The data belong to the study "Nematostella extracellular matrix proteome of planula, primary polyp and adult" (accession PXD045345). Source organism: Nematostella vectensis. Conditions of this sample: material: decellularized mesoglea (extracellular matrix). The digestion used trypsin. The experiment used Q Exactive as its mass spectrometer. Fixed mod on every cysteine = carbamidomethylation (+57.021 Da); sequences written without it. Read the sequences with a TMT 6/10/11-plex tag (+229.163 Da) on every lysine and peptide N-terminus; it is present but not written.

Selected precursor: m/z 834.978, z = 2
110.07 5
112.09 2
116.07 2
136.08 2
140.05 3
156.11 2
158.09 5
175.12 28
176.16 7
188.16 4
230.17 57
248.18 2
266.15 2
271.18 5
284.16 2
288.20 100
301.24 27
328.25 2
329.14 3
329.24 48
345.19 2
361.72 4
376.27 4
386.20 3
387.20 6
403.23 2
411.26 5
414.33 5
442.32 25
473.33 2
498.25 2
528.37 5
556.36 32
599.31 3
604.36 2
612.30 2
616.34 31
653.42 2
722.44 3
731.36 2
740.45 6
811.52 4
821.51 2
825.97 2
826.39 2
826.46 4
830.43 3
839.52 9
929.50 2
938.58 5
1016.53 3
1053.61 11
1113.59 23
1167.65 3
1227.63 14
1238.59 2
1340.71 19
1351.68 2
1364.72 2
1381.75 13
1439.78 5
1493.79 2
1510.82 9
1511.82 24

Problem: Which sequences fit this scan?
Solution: VINPSVVDNVDLR
ID confidence: 0.99

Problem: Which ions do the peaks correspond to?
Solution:
| m/z | ion |
|---|---|
| 175.12 | y1 +R |
| 288.20 | y2 +L |
| 403.23 | y3 +D |
| 616.34 | y5 +NV |
| 731.36 | y6 +D |
| 830.43 | y7 +V |
| 929.50 | y8 +V |
| 1016.53 | y9 +S |
| 1113.59 | y10 +P |
| 1227.63 | y11 +N |
| 1340.71 | y12 +I |
| 329.24 | b1 +V |
| 442.32 | b2 +I |
| 556.36 | b3 +N |
| 653.42 | b4 +P |
| 740.45 | b5 +S |
| 839.52 | b6 +V |
| 938.58 | b7 +V |
| 1053.61 | b8 +D |
| 1167.65 | b9 +N |
| 1381.75 | b11 +VD |
| 158.09 | y1-NH3 |
| 271.18 | y2-NH3 |
| 386.20 | y3-NH3 |
| 599.31 | y5-NH3 |
| 722.44 | b5-H2O |
| 821.51 | b6-H2O |
| 1364.72 | b11-NH3 |
| 301.24 | a1 |
| 414.33 | a2 |
| 528.37 | a3 |
| 811.52 | a6 |
| 825.97 | parent-H2O^2 |
| 826.46 | parent-NH3^2 |
| 266.15 | int. PSV-H2O |
| 284.16 | int. PSV |
| 329.14 | int. VDN |
| 498.25 | int. PSVVD |
| 612.30 | int. PSVVDN |
| 112.09 | R-NH3 immonium |
| 230.17 | intact tag |

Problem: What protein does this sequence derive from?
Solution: T-complex protein 1 subunit delta (NEMVEDRAFT_v1g176357, A7T288), residues 140 to 152.

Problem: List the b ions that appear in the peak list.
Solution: b1, b2, b3, b4, b5, b6, b7, b8, b9 and b11.

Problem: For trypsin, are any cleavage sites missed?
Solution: No site was missed.